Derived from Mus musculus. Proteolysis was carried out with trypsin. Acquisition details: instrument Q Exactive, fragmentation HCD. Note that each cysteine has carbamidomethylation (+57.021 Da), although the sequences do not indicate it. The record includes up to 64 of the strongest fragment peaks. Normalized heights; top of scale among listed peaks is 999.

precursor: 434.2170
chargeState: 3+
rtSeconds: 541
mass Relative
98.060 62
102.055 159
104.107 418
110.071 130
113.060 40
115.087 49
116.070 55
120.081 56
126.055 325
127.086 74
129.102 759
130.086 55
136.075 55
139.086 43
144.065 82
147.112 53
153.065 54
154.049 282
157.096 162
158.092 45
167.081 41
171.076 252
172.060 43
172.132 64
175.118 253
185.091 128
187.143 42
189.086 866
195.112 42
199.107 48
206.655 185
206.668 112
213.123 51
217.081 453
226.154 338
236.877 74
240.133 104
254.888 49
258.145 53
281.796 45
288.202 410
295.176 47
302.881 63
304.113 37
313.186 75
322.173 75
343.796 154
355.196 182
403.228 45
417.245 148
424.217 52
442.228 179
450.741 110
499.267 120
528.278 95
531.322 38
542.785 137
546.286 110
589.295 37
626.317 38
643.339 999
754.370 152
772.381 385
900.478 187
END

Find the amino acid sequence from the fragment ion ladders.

The precursor m/z of 434.2170 at charge 3+ translates to a neutral mass of 1299.629 Da.

The y ions, taken from the C-terminus, build up from water plus a proton (19.018):
y1 175.118: +156.100 = R
y2 288.202: +113.084 = L/I
y3 417.245: +129.043 = a mass that would fit E
y4 546.286: +129.041 = E
y5 643.339: +97.053 = P
y6 772.381: +129.042 = E
y7 900.478: +128.097 = K
Difference between MH+ and the last y ion: 400.16 = a stretch of undetermined residues

The b-ion series, read from the N-terminus, with a start of 1.007 (one proton):
b2 217.081: +216.074 = perhaps D + T, or E + S (order unknown)
b3 304.113: +87.032 = S

The complement of y 900.478 lies 97.05 from b 304.113: P

From these steps alone: {216.074}SPKEPE{129.043}LR. I and L are not distinguished.

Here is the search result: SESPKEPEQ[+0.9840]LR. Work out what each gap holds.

The gap of 216.074 is SE, calculated 216.075.
The gap of 129.043 is Q[+0.9840], calculated 129.043.
The whole peptide comes to 1299.631 Da, against 1299.629 measured.

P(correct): 0.99
Identified fragments: 102.055 [imm(E)]; 157.096 [internal-SP-CO]; 158.092 [y1-NH3]; 167.081 [internal-SP-H2O]; 175.118 [y1]; 185.091 [internal-SP]; 189.086 [a2]; 217.081 [b2]; 226.154 [internal-PK]; 240.133 [internal-KE-H2O]; 258.145 [internal-KE]; 288.202 [y2]; 295.176 [internal-SPK-H2O]; 304.113 [b3]; 313.186 [internal-SPK]; 322.173 [y5++]; 355.196 [internal-PKE]; 417.245 [y3]; 442.228 [y7-NH3++]; 450.741 [y7++]; 499.267 [y8++]; 528.278 [y4-H2O]; 542.785 [y9++]; 546.286 [y4]; 626.317 [y5-NH3]; 643.339 [y5]; 754.370 [y6-H2O]; 772.381 [y6]; 900.478 [y7]